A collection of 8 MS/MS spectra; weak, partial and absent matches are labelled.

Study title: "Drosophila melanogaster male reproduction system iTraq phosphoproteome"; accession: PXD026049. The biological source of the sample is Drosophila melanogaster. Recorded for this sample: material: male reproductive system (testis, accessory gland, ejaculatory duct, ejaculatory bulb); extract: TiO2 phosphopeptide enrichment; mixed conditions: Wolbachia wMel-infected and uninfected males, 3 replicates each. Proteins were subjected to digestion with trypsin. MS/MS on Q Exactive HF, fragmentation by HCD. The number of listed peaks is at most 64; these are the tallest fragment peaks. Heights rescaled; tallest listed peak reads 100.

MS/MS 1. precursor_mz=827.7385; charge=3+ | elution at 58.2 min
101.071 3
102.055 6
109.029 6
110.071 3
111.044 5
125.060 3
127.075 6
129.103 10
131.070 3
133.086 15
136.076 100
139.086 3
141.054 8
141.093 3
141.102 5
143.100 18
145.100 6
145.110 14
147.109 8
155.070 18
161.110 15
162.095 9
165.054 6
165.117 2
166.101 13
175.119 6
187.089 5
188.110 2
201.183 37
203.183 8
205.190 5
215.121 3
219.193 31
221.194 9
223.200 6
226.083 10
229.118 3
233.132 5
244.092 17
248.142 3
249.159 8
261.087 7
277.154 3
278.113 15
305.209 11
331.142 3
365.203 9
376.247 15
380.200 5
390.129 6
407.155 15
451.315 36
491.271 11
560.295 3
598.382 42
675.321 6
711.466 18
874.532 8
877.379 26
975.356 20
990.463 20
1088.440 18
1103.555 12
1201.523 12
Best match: [iTRAQ8plex]-ADS[Phospho]DSDLLYNEYLFK[iTRAQ8plex] 75%; else [iTRAQ8plex]-ADSDS[Phospho]DLLYNEYLFK[iTRAQ8plex] 25%
The peaks do not settle the modification site.
Ions assigned under the best match:
101.071 3 n/a
102.055 6 Imm-E
109.029 6 n/a
110.071 3 n/a
111.044 5 n/a
125.060 3 n/a
127.075 6 n/a
129.103 10 n/a
131.070 3 n/a
133.086 15 n/a
136.076 100 Imm-Y
139.086 3 n/a
141.054 8 n/a
141.093 3 n/a
141.102 5 n/a
143.100 18 n/a
145.100 6 n/a
145.110 14 n/a
147.109 8 n/a
155.070 18 n/a
161.110 15 n/a
162.095 9 n/a
165.054 6 n/a
165.117 2 n/a
166.101 13 n/a
175.119 6 n/a
187.089 5 n/a
188.110 2 n/a
201.183 37 n/a
203.183 8 n/a
205.190 5 n/a
215.121 3 n/a
219.193 31 n/a
221.194 9 n/a
223.200 6 n/a
226.083 10 internal-NE-H2O
229.118 3 internal-DL
233.132 5 n/a
244.092 17 internal-NE
248.142 3 n/a
249.159 8 internal-LY-CO
261.087 7 n/a
277.154 3 internal-LY
278.113 15 internal-YN
305.209 11 whole tag
331.142 3 n/a
365.203 9 n/a
376.247 15 b1
380.200 5 n/a
390.129 6 n/a
407.155 15 internal-YNE
451.315 36 y1
491.271 11 b2
560.295 3 b3-H3PO4
598.382 42 y2
675.321 6 b4-H3PO4
711.466 18 y3
874.532 8 y4
877.379 26 b6-H3PO4
975.356 20 b6
990.463 20 b7-H3PO4
1088.440 18 b7
1103.555 12 b8-H3PO4
1201.523 12 b8

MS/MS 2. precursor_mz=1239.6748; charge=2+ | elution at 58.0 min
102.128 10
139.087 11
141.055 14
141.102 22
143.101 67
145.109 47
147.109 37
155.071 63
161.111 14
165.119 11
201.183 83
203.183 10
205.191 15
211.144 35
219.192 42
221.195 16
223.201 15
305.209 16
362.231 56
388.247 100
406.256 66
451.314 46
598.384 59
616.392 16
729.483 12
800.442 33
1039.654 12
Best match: [iTRAQ8plex]-TPLLLT[Phospho]NSQINVSDFK[iTRAQ8plex] 50%; else [iTRAQ8plex]-TPLLLTNS[Phospho]QINVSDFK[iTRAQ8plex] 35%; else anything else 15%
The peaks do not settle the modification site.
Ions assigned under the best match:
102.128 10 n/a
139.087 11 n/a
141.055 14 n/a
141.102 22 n/a
143.101 67 n/a
145.109 47 n/a
147.109 37 n/a
155.071 63 n/a
161.111 14 n/a
165.119 11 n/a
201.183 83 n/a
203.183 10 n/a
205.191 15 n/a
211.144 35 n/a
219.192 42 n/a
221.195 16 n/a
223.201 15 n/a
305.209 16 whole tag
362.231 56 n/a
388.247 100 n/a
406.256 66 b1
451.314 46 y1
598.384 59 y2
616.392 16 b3
729.483 12 b4
800.442 33 y4
1039.654 12 n/a

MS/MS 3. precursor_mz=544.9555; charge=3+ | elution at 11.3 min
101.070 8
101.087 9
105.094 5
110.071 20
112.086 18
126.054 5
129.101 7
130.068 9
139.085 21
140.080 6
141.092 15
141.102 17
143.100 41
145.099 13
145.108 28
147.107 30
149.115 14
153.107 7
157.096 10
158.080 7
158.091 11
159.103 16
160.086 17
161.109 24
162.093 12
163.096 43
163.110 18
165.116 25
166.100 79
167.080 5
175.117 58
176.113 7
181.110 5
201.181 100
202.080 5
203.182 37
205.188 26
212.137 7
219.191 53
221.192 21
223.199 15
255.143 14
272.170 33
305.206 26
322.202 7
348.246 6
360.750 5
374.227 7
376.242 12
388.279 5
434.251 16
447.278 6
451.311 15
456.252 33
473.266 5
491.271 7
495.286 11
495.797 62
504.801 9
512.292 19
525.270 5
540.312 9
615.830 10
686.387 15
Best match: [iTRAQ8plex]-EGSK[iTRAQ8plex]S[Phospho]PSPR 85%; else [iTRAQ8plex]-EGS[Phospho]K[iTRAQ8plex]SPSPR 10%
The peaks do not settle the modification site.
Modified residues: an iTRAQ 8-plex tag on the N-terminus, an iTRAQ 8-plex tag on K4 and phosphorylation on S5
Ions assigned under the best match:
101.070 8 n/a
101.087 9 n/a
105.094 5 n/a
110.071 20 n/a
112.086 18 Imm-R-NH3
126.054 5 n/a
129.101 7 n/a
130.068 9 n/a
139.085 21 n/a
140.080 6 n/a
141.092 15 n/a
141.102 17 n/a
143.100 41 n/a
145.099 13 n/a
145.108 28 n/a
147.107 30 n/a
149.115 14 n/a
153.107 7 n/a
157.096 10 n/a
158.080 7 n/a
158.091 11 y1-NH3
159.103 16 n/a
160.086 17 n/a
161.109 24 n/a
162.093 12 n/a
163.096 43 n/a
163.110 18 n/a
165.116 25 n/a
166.100 79 n/a
167.080 5 n/a
175.117 58 y1
176.113 7 n/a
181.110 5 n/a
201.181 100 n/a
202.080 5 n/a
203.182 37 n/a
205.188 26 n/a
212.137 7 n/a
219.191 53 n/a
221.192 21 n/a
223.199 15 n/a
255.143 14 y2-NH3
272.170 33 y2
305.206 26 n/a
322.202 7 n/a
348.246 6 n/a
360.750 5 n/a
374.227 7 n/a
376.242 12 n/a
388.279 5 n/a
434.251 16 b1
447.278 6 n/a
451.311 15 n/a
456.252 33 y4
473.266 5 b2-H2O
491.271 7 b2
495.286 11 n/a
495.797 62 n/a
504.801 9 n/a
512.292 19 precursor-H3PO4(3+)
525.270 5 y5-H3PO4
540.312 9 b5-H3PO4(2+)
615.830 10 n/a
686.387 15 n/a

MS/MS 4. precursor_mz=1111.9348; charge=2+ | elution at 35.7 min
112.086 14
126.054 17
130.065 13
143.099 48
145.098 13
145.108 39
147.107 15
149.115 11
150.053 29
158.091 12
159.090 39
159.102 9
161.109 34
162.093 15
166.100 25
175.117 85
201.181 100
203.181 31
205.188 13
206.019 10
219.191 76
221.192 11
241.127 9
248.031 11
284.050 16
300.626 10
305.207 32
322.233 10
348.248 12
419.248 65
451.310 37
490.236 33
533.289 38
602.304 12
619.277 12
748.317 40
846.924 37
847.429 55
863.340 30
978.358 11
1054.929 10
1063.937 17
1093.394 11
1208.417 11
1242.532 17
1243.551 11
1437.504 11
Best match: [iTRAQ8plex]-NNS[Phospho]SLDDDDDEEWER 55%; else [iTRAQ8plex]-NNSS[Phospho]LDDDDDEEWER 40%
The peaks do not settle the modification site.
Ions assigned under the best match:
112.086 14 Imm-R-NH3
126.054 17 n/a
130.065 13 n/a
143.099 48 n/a
145.098 13 n/a
145.108 39 n/a
147.107 15 n/a
149.115 11 n/a
150.053 29 n/a
158.091 12 y1-NH3
159.090 39 Imm-W
159.102 9 n/a
161.109 34 n/a
162.093 15 n/a
166.100 25 n/a
175.117 85 y1
201.181 100 n/a
203.181 31 n/a
205.188 13 n/a
206.019 10 n/a
219.191 76 n/a
221.192 11 n/a
241.127 9 n/a
248.031 11 n/a
284.050 16 n/a
300.626 10 n/a
305.207 32 whole tag
322.233 10 n/a
348.248 12 n/a
419.248 65 b1
451.310 37 n/a
490.236 33 y3
533.289 38 b2
602.304 12 b3-H3PO4
619.277 12 y4
748.317 40 y5
846.924 37 n/a
847.429 55 n/a
863.340 30 y6
978.358 11 y7
1054.929 10 n/a
1063.937 17 n/a
1093.394 11 y8
1208.417 11 y9
1242.532 17 n/a
1243.551 11 n/a
1437.504 11 n/a

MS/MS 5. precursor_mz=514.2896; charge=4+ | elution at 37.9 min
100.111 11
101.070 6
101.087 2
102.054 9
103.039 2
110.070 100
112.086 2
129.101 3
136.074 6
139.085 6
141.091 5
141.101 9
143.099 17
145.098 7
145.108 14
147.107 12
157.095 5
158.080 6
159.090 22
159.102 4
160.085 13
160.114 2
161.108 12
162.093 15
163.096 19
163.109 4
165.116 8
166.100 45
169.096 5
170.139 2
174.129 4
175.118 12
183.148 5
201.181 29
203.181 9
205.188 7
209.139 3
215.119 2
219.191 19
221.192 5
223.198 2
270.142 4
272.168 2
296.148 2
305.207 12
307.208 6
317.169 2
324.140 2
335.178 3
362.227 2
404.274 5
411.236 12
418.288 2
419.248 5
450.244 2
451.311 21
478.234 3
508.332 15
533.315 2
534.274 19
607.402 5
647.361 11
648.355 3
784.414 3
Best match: [iTRAQ8plex]-NDIHWPATAHVGK[iTRAQ8plex] 99%
Modified residues: an iTRAQ 8-plex tag on the N-terminus and an iTRAQ 8-plex tag on K13
Ions assigned:
100.111 11 n/a
101.070 6 n/a
101.087 2 n/a
102.054 9 n/a
103.039 2 n/a
110.070 100 Imm-H
112.086 2 n/a
129.101 3 n/a
136.074 6 n/a
139.085 6 n/a
141.091 5 n/a
141.101 9 n/a
143.099 17 n/a
145.098 7 n/a
145.108 14 n/a
147.107 12 n/a
157.095 5 n/a
158.080 6 n/a
159.090 22 Imm-W
159.102 4 n/a
160.085 13 n/a
160.114 2 n/a
161.108 12 n/a
162.093 15 n/a
163.096 19 n/a
163.109 4 n/a
165.116 8 n/a
166.100 45 n/a
169.096 5 n/a
170.139 2 n/a
174.129 4 n/a
175.118 12 n/a
183.148 5 n/a
201.181 29 n/a
203.181 9 n/a
205.188 7 n/a
209.139 3 n/a
215.119 2 n/a
219.191 19 n/a
221.192 5 n/a
223.198 2 n/a
270.142 4 internal-PAT
272.168 2 n/a
296.148 2 n/a
305.207 12 whole tag
307.208 6 n/a
317.169 2 n/a
324.140 2 n/a
335.178 3 n/a
362.227 2 n/a
404.274 5 n/a
411.236 12 n/a
418.288 2 n/a
419.248 5 b1
450.244 2 n/a
451.311 21 y1
478.234 3 internal-PATAH
508.332 15 y2
533.315 2 n/a
534.274 19 b2
607.402 5 y3
647.361 11 b3
648.355 3 n/a
784.414 3 b4

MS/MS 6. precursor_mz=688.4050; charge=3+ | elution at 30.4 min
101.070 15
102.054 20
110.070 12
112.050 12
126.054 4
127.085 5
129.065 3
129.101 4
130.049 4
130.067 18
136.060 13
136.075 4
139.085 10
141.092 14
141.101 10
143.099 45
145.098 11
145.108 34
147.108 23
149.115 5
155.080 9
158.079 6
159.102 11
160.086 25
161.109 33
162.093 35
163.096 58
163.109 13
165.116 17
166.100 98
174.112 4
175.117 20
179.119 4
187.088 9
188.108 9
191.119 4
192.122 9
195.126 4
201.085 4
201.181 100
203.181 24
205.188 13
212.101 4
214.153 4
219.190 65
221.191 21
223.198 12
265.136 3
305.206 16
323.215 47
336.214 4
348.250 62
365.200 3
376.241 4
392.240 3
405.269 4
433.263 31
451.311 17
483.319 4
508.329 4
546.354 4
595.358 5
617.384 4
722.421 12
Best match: [iTRAQ8plex]-QLAEQPTLRPSSK[iTRAQ8plex] 90%
Modified residues: an iTRAQ 8-plex tag on the N-terminus and an iTRAQ 8-plex tag on K13
Ions assigned:
101.070 15 Imm-Q
102.054 20 Imm-E
110.070 12 n/a
112.050 12 n/a
126.054 4 n/a
127.085 5 n/a
129.065 3 n/a
129.101 4 n/a
130.049 4 n/a
130.067 18 n/a
136.060 13 n/a
136.075 4 n/a
139.085 10 n/a
141.092 14 n/a
141.101 10 n/a
143.099 45 n/a
145.098 11 n/a
145.108 34 n/a
147.108 23 n/a
149.115 5 n/a
155.080 9 n/a
158.079 6 n/a
159.102 11 n/a
160.086 25 n/a
161.109 33 n/a
162.093 35 n/a
163.096 58 n/a
163.109 13 n/a
165.116 17 n/a
166.100 98 n/a
174.112 4 n/a
175.117 20 n/a
179.119 4 n/a
187.088 9 n/a
188.108 9 n/a
191.119 4 n/a
192.122 9 n/a
195.126 4 n/a
201.085 4 n/a
201.181 100 n/a
203.181 24 n/a
205.188 13 n/a
212.101 4 n/a
214.153 4 n/a
219.190 65 n/a
221.191 21 n/a
223.198 12 n/a
265.136 3 n/a
305.206 16 whole tag
323.215 47 n/a
336.214 4 n/a
348.250 62 n/a
365.200 3 n/a
376.241 4 n/a
392.240 3 n/a
405.269 4 a1
433.263 31 b1
451.311 17 y1
483.319 4 n/a
508.329 4 n/a
546.354 4 b2
595.358 5 y8(2+)
617.384 4 b3
722.421 12 y4

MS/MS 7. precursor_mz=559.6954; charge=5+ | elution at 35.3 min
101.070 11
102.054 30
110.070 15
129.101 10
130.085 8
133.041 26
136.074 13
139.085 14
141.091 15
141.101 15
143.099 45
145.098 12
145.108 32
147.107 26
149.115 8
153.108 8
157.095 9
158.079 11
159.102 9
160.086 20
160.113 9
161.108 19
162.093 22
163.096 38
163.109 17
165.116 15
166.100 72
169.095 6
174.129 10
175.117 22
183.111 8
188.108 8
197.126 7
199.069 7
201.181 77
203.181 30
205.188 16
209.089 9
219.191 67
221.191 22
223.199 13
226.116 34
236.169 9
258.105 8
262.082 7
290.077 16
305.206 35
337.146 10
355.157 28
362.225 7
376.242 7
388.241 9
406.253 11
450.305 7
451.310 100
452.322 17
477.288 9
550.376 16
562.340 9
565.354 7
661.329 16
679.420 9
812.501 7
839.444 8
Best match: [iTRAQ8plex]-TADS[Phospho]PAK[iTRAQ8plex]EPQEIC[Carbamidomethyl]EVK[iTRAQ8plex] 90%
Modified residues: an iTRAQ 8-plex tag on the N-terminus, phosphorylation on S4, an iTRAQ 8-plex tag on K7, carbamidomethylation on C13 and an iTRAQ 8-plex tag on K16
Ions assigned:
101.070 11 Imm-Q
102.054 30 Imm-E
110.070 15 n/a
129.101 10 n/a
130.085 8 n/a
133.041 26 Imm-C(cam)
136.074 13 n/a
139.085 14 n/a
141.091 15 n/a
141.101 15 n/a
143.099 45 n/a
145.098 12 n/a
145.108 32 n/a
147.107 26 n/a
149.115 8 n/a
153.108 8 n/a
157.095 9 n/a
158.079 11 n/a
159.102 9 n/a
160.086 20 n/a
160.113 9 n/a
161.108 19 n/a
162.093 22 n/a
163.096 38 n/a
163.109 17 n/a
165.116 15 n/a
166.100 72 n/a
169.095 6 n/a
174.129 10 n/a
175.117 22 n/a
183.111 8 n/a
188.108 8 n/a
197.126 7 n/a
199.069 7 n/a
201.181 77 n/a
203.181 30 n/a
205.188 16 n/a
209.089 9 n/a
219.191 67 n/a
221.191 22 n/a
223.199 13 n/a
226.116 34 n/a
236.169 9 n/a
258.105 8 n/a
262.082 7 n/a
290.077 16 n/a
305.206 35 whole tag
337.146 10 n/a
355.157 28 n/a
362.225 7 n/a
376.242 7 n/a
388.241 9 n/a
406.253 11 b1
450.305 7 n/a
451.310 100 y1
452.322 17 n/a
477.288 9 b2
550.376 16 y2
562.340 9 n/a
565.354 7 n/a
661.329 16 b4-H3PO4
679.420 9 y3
812.501 7 n/a
839.444 8 y4

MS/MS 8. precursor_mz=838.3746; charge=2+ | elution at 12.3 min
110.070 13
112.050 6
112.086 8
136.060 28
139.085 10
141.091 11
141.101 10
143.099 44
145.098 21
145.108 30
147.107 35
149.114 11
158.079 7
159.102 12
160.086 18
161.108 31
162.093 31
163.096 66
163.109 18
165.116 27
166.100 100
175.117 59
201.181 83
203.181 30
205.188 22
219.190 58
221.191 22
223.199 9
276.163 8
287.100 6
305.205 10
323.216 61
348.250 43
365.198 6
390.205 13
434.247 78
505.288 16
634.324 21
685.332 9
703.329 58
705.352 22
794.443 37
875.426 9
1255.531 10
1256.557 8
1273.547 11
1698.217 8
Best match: [iTRAQ8plex]-EAEATS[Phospho]PSENTR 80%; else [iTRAQ8plex]-EAEAT[Phospho]SPSENTR 15%
The peaks do not settle the modification site.
Ions assigned under the best match:
110.070 13 n/a
112.050 6 n/a
112.086 8 Imm-R-NH3
136.060 28 n/a
139.085 10 n/a
141.091 11 n/a
141.101 10 n/a
143.099 44 n/a
145.098 21 n/a
145.108 30 n/a
147.107 35 n/a
149.114 11 n/a
158.079 7 n/a
159.102 12 n/a
160.086 18 n/a
161.108 31 n/a
162.093 31 n/a
163.096 66 n/a
163.109 18 n/a
165.116 27 n/a
166.100 100 n/a
175.117 59 y1
201.181 83 n/a
203.181 30 n/a
205.188 22 n/a
219.190 58 n/a
221.191 22 n/a
223.199 9 n/a
276.163 8 y2
287.100 6 n/a
305.205 10 n/a
323.216 61 n/a
348.250 43 n/a
365.198 6 n/a
390.205 13 y3
434.247 78 b1
505.288 16 b2
634.324 21 b3
685.332 9 n/a
703.329 58 y6
705.352 22 n/a
794.443 37 n/a
875.426 9 b6-H3PO4
1255.531 10 n/a
1256.557 8 n/a
1273.547 11 n/a
1698.217 8 n/a